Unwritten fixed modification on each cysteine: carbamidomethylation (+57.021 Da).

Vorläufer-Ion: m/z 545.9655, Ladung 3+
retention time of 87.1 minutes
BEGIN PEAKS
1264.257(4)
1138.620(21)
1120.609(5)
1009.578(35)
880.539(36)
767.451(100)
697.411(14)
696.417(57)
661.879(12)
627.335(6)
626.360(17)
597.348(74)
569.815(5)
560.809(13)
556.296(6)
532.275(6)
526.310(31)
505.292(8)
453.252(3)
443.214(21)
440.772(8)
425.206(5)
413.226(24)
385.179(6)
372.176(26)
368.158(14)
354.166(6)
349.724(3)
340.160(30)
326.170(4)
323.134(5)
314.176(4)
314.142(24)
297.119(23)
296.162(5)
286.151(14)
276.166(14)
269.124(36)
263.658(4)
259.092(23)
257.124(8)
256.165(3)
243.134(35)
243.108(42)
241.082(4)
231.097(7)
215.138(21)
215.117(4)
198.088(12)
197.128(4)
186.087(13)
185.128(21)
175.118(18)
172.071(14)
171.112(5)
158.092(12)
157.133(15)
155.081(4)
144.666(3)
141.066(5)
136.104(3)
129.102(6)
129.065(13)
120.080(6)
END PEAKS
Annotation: 767.45 is y7, 597.35 is y5, 696.42 is y6, 243.11 is b3, 880.54 is y8, 243.13 is LE internal, 1009.58 is y9, 526.31 is y4, 372.18 is LEE internal, 413.23 is y3, 314.14 is b4, 259.09 is EE internal, 297.12 is b4-NH3, 1138.62 is y10, 443.21 is ALEE internal, 215.14 is LE-CO internal, 185.13 is AL internal, 175.12 is y1, 626.36 is y11 2+, 157.13 is AL-CO internal, 286.15 is a4, 368.16 is b5-NH3, 276.17 is y2, 172.07 is GN internal, 129.07 is b2, 186.09 is NA internal, 560.81 is y10-H2O 2+, 158.09 is y1-NH3, 661.88 is y12 2+, 505.29 is y9 2+, 440.77 is y8 2+, 257.12 is NAA internal, 231.10 is EE-CO internal, 354.17 is LEE-H2O internal, 385.18 is b5, 171.11 is AV internal, 1120.61 is y10-H2O, 569.82 is y10 2+, 241.08 is EE-H2O internal, 215.12 is a3, 263.66 is y4 2+, 256.17 is AAL internal
Hits:
* AGNAALEEIAVALHTR	secure, 99%
Calculated mass: 1634.8740 Da; Explained intensity: 83%; Cleavages seen: 14 of 15; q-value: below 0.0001; Residues whose order the peaks leave open: A1-G2

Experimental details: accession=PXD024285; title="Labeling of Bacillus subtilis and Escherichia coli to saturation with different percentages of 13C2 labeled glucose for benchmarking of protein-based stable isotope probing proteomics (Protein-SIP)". Species listed for the study: Escherichia coli and Bacillus subtilis subsp. subtilis 6051-HGW. Sample details: strain: ATCC 6051; material: cells; medium: Bacillus minimal medium with glucose; treatment: glucose-2-13C labeling; dose: 0% 13C2 glucose (natural abundance). The enzyme used for digestion was trypsin. The instrument was Q Exactive Plus, and the fragmentation method was HCD.